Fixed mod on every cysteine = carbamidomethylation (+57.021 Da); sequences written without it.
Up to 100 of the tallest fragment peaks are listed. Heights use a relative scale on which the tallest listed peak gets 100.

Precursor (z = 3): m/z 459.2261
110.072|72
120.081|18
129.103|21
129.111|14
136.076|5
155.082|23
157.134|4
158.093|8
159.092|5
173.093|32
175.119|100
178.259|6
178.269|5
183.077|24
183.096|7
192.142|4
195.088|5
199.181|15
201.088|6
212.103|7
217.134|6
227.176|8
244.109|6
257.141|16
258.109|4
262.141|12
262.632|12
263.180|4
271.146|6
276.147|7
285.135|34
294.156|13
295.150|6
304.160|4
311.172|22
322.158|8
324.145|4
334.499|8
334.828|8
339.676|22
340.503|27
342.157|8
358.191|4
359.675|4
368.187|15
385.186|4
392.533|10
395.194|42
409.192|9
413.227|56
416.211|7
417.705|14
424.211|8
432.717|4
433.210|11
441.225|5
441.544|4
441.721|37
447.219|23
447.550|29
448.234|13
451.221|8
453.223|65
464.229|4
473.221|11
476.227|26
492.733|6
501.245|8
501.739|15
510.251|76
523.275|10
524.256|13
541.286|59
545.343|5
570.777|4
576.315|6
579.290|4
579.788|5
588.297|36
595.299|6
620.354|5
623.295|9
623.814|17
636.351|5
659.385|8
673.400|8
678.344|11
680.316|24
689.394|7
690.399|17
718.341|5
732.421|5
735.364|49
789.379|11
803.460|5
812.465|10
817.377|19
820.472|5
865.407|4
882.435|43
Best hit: EAGVHFGHQTHR
Estimated confidence: near certain, 99%
Modifications: none; Elemental formula: C59H86N22O17; Mass error: +1.7 ppm; Matched intensity: 68%; Bond coverage: 10 of 11; Protein's organism: Rhizobium etli; Neutral mass: 1374.656 Da; Cleavage: one end was not made by the enzyme; Stretches of unproven order: T10-H11
Ions assigned: 175.119 y1, 510.251 y8++, 110.072 imm H, 453.223 p-H2O+++, 541.286 y4, 413.227 y3, 735.364 y6, 882.435 y7, 441.721 y7++, 588.297 y10++, 285.135 int(HF), 173.093 a2, 476.227 b5-H2O, 680.316 b7-H2O, 183.077 b2-H2O, 339.676 y5++, 817.377 b8-H2O, 120.081 imm F, 623.814 y11++, 257.141 int(HF-CO), 368.187 y6++, 501.739 y8-NH3++, 294.156 int(GVH), 524.256 y4-NH3, 262.141 y4-H2O++, 262.632 y4-NH3++, 678.344 y5, 433.210 y7-NH3++, 473.221 b9-H2O++, 523.275 y4-H2O, 392.533 y10+++, 409.192 b8-H2O++, 623.295 b6-H2O, 342.157 int(HFG), 501.245 y8-H2O++, 158.093 y1-NH3, 416.211 y11+++, 295.150 y2-NH3, 201.088 b2, 271.146 y4++, 579.788 y10-NH3++, 718.341 y6-NH3, 441.225 int(GVHF), 195.088 int(GH), 432.717 y7-H2O++, 258.109 b3, 579.290 y10-H2O++, 865.407 y7-NH3, 359.675 y6-NH3++

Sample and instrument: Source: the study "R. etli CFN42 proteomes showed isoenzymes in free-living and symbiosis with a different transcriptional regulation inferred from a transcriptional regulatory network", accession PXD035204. Species sampled: Rhizobium etli CFN 42. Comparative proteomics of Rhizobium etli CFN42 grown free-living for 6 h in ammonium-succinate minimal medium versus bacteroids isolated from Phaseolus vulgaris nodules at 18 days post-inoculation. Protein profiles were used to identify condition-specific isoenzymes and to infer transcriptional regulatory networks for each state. Recorded for this sample: strain: CFN42; material: free-living cells; setting: free-living culture; time: 6 h growth; medium: minimal medium with ammonium chloride and succinate. The peptides come from proteins digested with trypsin. Spectra were recorded on LTQ using HCD fragmentation.